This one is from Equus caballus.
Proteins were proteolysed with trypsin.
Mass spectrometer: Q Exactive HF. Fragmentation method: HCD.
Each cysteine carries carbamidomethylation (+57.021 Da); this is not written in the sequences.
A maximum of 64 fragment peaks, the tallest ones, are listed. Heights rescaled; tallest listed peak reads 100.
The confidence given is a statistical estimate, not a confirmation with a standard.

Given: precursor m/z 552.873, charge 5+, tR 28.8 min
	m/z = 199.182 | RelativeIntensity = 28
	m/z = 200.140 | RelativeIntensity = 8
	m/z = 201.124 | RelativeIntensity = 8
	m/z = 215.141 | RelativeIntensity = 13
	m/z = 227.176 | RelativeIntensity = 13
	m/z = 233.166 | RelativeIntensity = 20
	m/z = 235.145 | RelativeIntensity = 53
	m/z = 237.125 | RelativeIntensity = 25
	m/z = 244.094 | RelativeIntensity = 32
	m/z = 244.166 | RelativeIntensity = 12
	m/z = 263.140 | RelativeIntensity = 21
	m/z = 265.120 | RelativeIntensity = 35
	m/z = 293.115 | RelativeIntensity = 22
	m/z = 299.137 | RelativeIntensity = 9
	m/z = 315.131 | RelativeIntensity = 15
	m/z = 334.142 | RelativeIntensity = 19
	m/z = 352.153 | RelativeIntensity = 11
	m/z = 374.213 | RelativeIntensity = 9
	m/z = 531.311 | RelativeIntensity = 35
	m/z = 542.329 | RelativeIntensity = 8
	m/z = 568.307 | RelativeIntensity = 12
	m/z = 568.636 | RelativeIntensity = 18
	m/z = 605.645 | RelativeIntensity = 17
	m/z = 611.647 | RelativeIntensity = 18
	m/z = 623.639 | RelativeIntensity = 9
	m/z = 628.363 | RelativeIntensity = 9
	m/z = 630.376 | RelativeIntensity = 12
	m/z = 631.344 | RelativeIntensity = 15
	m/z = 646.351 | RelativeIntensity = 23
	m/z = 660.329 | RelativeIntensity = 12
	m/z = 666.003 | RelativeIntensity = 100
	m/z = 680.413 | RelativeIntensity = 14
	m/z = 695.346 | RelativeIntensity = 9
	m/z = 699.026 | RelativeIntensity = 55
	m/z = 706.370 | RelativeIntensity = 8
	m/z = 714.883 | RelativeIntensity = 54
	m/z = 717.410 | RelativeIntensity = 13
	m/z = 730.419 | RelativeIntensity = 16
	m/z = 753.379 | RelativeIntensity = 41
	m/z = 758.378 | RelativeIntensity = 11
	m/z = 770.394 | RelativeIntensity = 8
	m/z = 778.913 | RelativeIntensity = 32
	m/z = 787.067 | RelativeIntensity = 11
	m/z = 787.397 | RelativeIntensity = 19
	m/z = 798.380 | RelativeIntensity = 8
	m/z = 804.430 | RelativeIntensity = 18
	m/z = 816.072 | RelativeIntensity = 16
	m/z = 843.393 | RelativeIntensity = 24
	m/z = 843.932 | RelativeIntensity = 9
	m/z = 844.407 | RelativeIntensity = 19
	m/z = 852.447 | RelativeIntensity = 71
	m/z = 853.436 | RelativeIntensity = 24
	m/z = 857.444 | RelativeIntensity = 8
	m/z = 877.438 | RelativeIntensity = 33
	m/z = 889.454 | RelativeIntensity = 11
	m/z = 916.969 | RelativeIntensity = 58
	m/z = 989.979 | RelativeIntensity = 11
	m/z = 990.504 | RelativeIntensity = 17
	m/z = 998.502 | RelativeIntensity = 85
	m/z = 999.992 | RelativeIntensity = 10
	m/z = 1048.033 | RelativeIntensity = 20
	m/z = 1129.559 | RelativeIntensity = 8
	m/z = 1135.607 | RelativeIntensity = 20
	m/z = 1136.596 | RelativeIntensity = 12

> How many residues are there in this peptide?
Residues: 24.

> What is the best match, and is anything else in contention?
DAGASTYVYEFQHRPSFSSVMRPK
Match confidence: high, 99%

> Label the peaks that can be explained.
235.145 (int(YV-CO)); 237.125 (int(TY-CO)); 244.094 (b3); 244.166 (y2); 263.140 (int(YV)); 265.120 (int(TY)); 293.115 (int(YE)); 315.131 (b4); 334.142 (int(STY-H2O)); 352.153 (int(STY)); 531.311 (y4); 568.307 (y10++); 568.636 (y14+++); 611.647 (y15+++); 630.376 (y5); 646.351 (y11++); 666.003 (y16+++); 699.026 (y17+++); 706.370 (y12-NH3++); 714.883 (y12++); 717.410 (y6); 753.379 (y18+++); 770.394 (y13-NH3++); 778.913 (y13++); 787.067 (y19+++); 787.397 (y19+++ M+1); 816.072 (y20+++); 843.932 (y14-NH3++); 852.447 (y14++); 916.969 (y15++); 989.979 (y16-NH3++); 998.502 (y16++); 1048.033 (y17++); 1129.559 (y18++); 1135.607 (y10)

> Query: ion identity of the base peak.
That's y16+++ at m/z 666.003, in other words the last 16 residues (YEFQHRPSFSSVMRPK), charge 3+.